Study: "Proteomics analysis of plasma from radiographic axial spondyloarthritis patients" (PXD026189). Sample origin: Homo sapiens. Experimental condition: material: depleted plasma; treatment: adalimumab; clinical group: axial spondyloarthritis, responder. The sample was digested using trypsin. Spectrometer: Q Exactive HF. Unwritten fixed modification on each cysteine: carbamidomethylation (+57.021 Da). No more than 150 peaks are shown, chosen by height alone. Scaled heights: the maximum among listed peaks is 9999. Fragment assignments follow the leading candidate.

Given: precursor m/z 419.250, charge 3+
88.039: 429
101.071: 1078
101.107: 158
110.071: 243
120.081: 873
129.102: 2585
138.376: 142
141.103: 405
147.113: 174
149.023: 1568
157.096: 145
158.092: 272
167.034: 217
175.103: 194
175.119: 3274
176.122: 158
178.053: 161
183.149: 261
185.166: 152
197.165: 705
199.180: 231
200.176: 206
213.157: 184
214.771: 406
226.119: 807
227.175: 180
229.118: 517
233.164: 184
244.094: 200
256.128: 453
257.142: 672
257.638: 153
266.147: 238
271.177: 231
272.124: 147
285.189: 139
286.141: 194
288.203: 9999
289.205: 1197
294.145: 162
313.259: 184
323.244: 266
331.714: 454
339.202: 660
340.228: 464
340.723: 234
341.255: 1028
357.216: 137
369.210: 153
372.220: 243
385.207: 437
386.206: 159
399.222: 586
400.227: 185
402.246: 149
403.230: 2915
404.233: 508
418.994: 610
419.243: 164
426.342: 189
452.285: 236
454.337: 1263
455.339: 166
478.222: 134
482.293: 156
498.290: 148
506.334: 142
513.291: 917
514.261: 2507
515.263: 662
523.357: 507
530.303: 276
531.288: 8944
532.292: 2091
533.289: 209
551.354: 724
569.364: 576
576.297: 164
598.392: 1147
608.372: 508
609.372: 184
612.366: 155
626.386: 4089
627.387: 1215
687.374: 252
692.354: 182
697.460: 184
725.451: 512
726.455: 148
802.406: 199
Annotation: 175.119 y1; 288.203 y2; 402.246 y3; 531.288 y4; 266.147 y4++; 612.366 b7; 725.451 b8; 158.092 y1-NH3; 271.177 y2-NH3; 514.261 y4-NH3; 257.142 y4-H2O++; 257.638 y4-NH3++; 697.460 a8; 185.166 internal VI-CO; 199.180 internal IL-CO; 213.157 internal VI; 227.175 internal IL; 244.094 internal EN; 176.122 y1 isotope; 289.205 y2 isotope; 515.263 y4-NH3 isotope; 532.292 y4 isotope; 726.455 b8 isotope
Sequence: AAGSVILLENLR (low, 40%)